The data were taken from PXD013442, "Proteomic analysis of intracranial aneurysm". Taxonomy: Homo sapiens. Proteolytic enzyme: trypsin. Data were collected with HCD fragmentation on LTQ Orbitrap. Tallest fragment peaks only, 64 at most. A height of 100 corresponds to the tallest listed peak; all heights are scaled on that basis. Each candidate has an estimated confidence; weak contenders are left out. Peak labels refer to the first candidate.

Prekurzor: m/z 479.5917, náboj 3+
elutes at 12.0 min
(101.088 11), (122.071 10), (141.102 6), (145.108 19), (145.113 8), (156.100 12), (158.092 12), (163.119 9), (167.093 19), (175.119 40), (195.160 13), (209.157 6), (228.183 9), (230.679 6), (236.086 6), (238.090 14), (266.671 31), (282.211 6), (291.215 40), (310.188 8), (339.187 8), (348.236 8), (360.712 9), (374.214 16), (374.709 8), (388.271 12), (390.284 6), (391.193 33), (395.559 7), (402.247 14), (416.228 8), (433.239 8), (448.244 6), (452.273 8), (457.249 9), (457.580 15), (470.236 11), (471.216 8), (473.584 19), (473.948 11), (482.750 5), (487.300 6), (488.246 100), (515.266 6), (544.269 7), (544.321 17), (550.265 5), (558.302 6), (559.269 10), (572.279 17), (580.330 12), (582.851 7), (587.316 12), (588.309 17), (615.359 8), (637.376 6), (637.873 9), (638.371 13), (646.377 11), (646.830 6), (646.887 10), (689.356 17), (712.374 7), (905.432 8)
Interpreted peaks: y1+ +R (175.119); y3+ +NI (402.247); y5+ +GE (588.309); y6+ +T (689.356); y8+ +SE (905.432); b1++ +(itraq4)-K(itraq4) (209.157); b2++ +D (266.671); b3++ +S (310.188); b4++ +E (374.709); y1-NH3+ (158.092); b5-H2O++ (416.228); precursor-H2O+++ (473.584); cleaved tag (145.108)
Rank 1: (itraq4)-K(itraq4)DSETGENIR, very high, 99%
PTMs: an iTRAQ 4-plex tag on the N-terminus and an iTRAQ 4-plex tag on K1 | Elemental formula: C53[13C]6H101N17[15N]2O22 | Source protein: Stress-70 protein, mitochondrial (HSPA9, P38646) | Location: 625-634 | Taxon: Homo sapiens | Measured neutral mass: 1435.753 Da | Residues the ladder does not order: G6-E7, N8-I9